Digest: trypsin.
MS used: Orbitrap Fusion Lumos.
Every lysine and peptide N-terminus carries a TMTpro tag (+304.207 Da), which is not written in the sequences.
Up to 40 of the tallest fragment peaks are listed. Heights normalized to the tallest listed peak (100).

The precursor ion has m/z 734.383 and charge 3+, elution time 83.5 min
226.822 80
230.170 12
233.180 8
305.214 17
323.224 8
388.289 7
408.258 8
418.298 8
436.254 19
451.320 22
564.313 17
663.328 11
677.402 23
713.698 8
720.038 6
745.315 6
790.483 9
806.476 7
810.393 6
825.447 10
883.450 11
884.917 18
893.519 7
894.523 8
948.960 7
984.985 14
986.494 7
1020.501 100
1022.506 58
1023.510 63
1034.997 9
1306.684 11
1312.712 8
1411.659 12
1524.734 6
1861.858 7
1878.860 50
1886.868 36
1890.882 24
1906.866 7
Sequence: MQLIGGTWYGGEMK + a sodium ion in place of a proton (+21.982 Da) (site open), weak
Matched peaks: 451.320: y1, 1411.659: y10, 1524.734: y11, 883.450: y13²⁺, 436.254: b1, 564.313: b2, 677.402: b3, 790.483: b4, 408.258: a1, 305.214: whole tag